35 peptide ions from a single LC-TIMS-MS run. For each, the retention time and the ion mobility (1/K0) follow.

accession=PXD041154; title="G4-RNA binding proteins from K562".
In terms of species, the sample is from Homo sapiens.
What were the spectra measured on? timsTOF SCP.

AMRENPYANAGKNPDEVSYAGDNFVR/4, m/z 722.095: 21.1 min, 1/K0 0.991
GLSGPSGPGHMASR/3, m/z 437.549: 11.9 min, 1/K0 0.760
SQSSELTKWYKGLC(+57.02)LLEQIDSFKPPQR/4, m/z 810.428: 40.9 min, 1/K0 1.012
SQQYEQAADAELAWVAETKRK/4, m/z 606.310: 28.3 min, 1/K0 0.827
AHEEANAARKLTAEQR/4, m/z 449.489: 9.7 min, 1/K0 0.761
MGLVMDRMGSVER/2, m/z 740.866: 22.6 min, 1/K0 1.010
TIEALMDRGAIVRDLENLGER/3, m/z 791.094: 38.4 min, 1/K0 1.042
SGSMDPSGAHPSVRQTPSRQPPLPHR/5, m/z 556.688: 13.0 min, 1/K0 0.876
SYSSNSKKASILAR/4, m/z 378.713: 10.6 min, 1/K0 0.733
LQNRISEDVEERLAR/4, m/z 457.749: 21.7 min, 1/K0 0.760
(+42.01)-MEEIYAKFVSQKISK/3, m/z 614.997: 38.5 min, 1/K0 0.865
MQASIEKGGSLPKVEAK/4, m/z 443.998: 15.8 min, 1/K0 0.827
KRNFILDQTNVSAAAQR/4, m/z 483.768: 18.6 min, 1/K0 0.773
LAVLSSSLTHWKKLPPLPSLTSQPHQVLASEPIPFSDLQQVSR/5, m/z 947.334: 37.3 min, 1/K0 1.119
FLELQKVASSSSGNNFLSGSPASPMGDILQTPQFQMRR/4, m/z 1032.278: 38.4 min, 1/K0 0.938
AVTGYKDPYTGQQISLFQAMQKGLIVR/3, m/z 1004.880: 35.7 min, 1/K0 1.218
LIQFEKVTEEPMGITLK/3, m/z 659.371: 31.8 min, 1/K0 0.917
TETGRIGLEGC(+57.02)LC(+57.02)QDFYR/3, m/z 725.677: 29.0 min, 1/K0 0.881
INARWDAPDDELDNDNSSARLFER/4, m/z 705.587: 27.2 min, 1/K0 0.921
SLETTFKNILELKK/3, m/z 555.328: 33.2 min, 1/K0 0.820
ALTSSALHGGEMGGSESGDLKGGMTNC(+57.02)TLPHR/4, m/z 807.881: 19.8 min, 1/K0 1.018
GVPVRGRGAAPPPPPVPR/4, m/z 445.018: 13.6 min, 1/K0 0.814
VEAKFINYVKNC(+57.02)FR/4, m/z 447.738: 28.8 min, 1/K0 0.777
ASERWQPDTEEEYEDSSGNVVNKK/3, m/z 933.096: 17.8 min, 1/K0 1.083
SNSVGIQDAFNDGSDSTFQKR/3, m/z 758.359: 23.7 min, 1/K0 0.932
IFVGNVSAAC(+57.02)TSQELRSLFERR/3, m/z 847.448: 36.0 min, 1/K0 1.077
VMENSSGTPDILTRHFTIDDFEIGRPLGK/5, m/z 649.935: 34.4 min, 1/K0 0.933
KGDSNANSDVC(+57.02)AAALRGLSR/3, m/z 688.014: 19.9 min, 1/K0 0.952
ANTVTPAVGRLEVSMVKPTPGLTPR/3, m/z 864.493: 26.4 min, 1/K0 1.069
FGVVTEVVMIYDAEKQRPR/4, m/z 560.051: 36.8 min, 1/K0 0.826
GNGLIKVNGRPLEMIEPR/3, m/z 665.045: 25.7 min, 1/K0 0.911
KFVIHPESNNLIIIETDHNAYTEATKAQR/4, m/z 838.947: 25.5 min, 1/K0 1.024
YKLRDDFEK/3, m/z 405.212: 14.9 min, 1/K0 0.675
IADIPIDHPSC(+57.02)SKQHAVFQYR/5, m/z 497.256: 19.8 min, 1/K0 0.853
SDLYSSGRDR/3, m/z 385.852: 9.9 min, 1/K0 0.707